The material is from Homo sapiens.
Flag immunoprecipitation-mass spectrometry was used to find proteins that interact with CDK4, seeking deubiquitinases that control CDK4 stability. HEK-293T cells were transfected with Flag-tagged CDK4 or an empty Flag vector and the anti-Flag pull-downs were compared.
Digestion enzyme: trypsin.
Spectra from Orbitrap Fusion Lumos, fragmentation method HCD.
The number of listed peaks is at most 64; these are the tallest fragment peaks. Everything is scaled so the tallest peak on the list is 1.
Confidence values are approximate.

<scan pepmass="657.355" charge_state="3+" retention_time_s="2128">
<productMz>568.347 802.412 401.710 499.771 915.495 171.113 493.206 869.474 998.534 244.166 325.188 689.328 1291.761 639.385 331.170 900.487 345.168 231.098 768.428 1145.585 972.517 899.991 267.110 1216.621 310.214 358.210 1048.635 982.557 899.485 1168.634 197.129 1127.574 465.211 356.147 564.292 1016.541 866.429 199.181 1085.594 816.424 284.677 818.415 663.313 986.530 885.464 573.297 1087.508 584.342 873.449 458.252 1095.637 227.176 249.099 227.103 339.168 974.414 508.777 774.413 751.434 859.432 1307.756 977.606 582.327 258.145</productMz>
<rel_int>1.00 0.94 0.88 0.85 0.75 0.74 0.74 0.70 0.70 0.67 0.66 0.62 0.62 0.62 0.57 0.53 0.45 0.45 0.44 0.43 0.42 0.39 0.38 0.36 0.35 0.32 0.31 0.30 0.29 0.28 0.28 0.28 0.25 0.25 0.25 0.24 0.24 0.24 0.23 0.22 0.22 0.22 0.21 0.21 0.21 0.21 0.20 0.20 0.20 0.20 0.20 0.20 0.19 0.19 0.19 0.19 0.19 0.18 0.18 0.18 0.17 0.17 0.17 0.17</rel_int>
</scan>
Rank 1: not identified